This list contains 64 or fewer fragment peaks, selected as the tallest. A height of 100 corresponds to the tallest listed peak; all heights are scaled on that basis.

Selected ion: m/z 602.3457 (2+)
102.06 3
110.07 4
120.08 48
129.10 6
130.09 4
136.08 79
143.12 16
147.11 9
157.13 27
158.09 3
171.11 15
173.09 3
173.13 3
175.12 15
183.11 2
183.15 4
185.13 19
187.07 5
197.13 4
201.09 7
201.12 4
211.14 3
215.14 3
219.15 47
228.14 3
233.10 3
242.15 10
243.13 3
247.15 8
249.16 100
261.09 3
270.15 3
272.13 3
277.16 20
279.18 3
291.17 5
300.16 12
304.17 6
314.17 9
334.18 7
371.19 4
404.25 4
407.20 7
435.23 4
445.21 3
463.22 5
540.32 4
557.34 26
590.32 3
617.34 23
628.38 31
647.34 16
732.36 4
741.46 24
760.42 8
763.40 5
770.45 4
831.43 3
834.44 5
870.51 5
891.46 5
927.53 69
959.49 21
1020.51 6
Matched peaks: immonium E = 102.06; immonium Y = 136.08; internal-IG-CO = 143.12; internal-IA-CO = 157.13; y1-NH3 = 158.09; internal-IG = 171.11; internal-TA = 173.09; y1 = 175.12; internal-IA = 185.13; internal-GE = 187.07; internal-EI-CO = 215.14; internal-EI = 243.13; a2 = 249.16; internal-APT = 270.15; b2 = 277.16; y5(2+) = 279.18; internal-IGE = 300.16; internal-EIA = 314.17; b3 = 334.18; internal-GEIA = 371.19; a4 = 435.23; b4-H2O = 445.21; b4 = 463.22; y5-NH3 = 540.32; y5 = 557.34; y6 = 628.38; b6 = 647.34; y7 = 741.46; y8 = 870.51; y9 = 927.53
ID: YIGEIAPTALR [0.99]
PTMs: none | Theoretical neutral mass: 1202.6659 Da | Cleavages seen: 6 of 10 | Stretches of unproven order: Y1-I2, P7-L10

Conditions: The sample was sourced from Homo sapiens. Sample conditions: method: Q Exactive, LC-MS/MS. Fragmentation: HCD.